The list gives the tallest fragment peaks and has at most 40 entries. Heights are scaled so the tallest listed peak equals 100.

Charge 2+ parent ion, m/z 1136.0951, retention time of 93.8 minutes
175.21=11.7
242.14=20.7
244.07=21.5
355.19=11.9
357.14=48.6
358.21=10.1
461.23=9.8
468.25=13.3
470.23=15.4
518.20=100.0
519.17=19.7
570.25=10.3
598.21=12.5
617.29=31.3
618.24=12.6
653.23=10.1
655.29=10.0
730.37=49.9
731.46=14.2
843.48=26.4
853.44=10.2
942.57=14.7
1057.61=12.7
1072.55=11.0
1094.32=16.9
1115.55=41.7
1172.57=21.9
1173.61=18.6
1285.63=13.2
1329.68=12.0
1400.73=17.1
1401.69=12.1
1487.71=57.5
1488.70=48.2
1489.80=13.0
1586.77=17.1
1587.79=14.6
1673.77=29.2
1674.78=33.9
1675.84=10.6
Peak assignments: 175.21 = y1, 461.23 = y4, 518.20 = y5, 617.29 = y6, 730.37 = y7, 843.48 = y8, 942.57 = y9, 1057.61 = y10, 1172.57 = y11, 1285.63 = y12, 1400.73 = y13, 1487.71 = y14, 1586.77 = y15, 1673.77 = y16, 242.14 = b2, 357.14 = b3, 598.21 = b6, 1329.68 = b13, 468.25 = b5-NH3, 853.44 = b9-H2O, 570.25 = a6, 358.21 = b3 M+1, 519.17 = y5 M+1, 618.24 = y6 M+1, 731.46 = y7 M+1, 1173.61 = y11 M+1, 1401.69 = y13 M+1, 1488.70 = y14 M+1, 1587.79 = y15 M+1, 1674.78 = y16 M+1
Potential peptides:
1) LQDAGLSVSDIDDVILVGGQTR, 99%
Modified residues: none; Calculated mass: 2270.1754 Da; Matched intensity: 82%; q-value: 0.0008; Cleavage: one end was not made by the enzyme; Order not fixed by the main ion series: L1-Q2, A4-L6, G19-T21

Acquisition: For digestion, trypsin was used. Fragmentation: HCD; instrument: Orbitrap Fusion. Fragment tolerance: 0.5 m/z.